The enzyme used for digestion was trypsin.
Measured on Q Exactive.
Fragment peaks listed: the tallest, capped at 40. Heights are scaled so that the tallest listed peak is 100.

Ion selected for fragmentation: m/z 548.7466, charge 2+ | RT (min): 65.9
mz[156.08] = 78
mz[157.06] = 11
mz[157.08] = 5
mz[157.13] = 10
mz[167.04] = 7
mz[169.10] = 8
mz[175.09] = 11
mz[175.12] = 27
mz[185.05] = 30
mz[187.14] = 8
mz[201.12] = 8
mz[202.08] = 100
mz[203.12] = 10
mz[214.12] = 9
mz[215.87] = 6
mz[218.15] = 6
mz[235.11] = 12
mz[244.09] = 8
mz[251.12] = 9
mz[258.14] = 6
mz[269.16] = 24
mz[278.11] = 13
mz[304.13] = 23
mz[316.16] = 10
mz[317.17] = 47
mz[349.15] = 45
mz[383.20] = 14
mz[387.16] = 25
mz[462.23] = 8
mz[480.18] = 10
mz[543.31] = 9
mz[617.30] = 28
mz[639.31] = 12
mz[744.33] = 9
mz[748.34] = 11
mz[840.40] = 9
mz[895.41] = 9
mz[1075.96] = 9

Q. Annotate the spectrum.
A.
ion	m/z
y1 +H	156.08
y2 +I	269.16
y3 +N	383.20
y5 +AY	617.30
y6 +M	748.34
y7 +F	895.41
b2 +SN	202.08
b3 +F	349.15
b4 +M	480.18
b2-NH3	185.05
AY internal	235.11
YN internal	278.11
AYNI internal	462.23

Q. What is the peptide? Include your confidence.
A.
1. SNFMAYNIH (almost certain)

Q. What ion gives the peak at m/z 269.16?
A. For m/z 269.16, the assignment is y2: the last 2 residues (IH), charge 1+.

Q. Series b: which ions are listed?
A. b2, b3 and b4.